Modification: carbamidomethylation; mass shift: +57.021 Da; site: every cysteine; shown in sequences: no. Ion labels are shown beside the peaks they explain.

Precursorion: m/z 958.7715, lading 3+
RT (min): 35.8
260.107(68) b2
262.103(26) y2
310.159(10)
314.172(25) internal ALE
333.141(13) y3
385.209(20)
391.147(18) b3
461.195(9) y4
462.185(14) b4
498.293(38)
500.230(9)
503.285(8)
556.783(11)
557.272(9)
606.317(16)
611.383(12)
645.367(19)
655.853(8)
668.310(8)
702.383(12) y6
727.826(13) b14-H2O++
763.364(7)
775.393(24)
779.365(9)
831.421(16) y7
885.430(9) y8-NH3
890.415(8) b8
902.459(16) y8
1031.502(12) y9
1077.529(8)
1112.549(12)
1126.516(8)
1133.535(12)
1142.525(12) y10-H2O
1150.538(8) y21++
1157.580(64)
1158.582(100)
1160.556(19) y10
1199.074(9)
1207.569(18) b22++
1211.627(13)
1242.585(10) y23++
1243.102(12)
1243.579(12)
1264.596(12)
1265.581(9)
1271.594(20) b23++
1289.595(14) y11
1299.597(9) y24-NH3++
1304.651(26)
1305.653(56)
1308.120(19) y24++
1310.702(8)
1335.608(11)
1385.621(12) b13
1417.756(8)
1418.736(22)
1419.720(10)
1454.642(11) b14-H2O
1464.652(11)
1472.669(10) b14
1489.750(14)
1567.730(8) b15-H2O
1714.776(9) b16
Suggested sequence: MQMALESVDHTAASIEEEAEKIQANE
Assignment confidence: 99%
Also possible: nothing close
Modifications: none
Elemental formula: C118H192N32O47S2
Error: -4.6 ppm
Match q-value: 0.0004
Measured neutral mass: 2873.293 Da
Order not shown by the fragments: M1-Q2, E6-V8, D9-A13, K21-I22, N25-E26

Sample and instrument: This one is from Myxococcus xanthus. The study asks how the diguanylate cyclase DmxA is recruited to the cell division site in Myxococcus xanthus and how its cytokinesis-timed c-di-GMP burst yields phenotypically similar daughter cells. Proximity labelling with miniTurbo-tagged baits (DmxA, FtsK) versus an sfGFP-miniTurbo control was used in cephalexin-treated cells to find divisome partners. The sample: material: cells; treatment: biotin 100 µM and cephalexin 35 µg/ml; time: 4 h; medium: 1% CTT liquid medium; extract: streptavidin enrichment of biotinylated proteins, on-bead tryptic digest. The proteins had been digested by trypsin. Spectra were recorded on Orbitrap Exploris 480 using HCD fragmentation.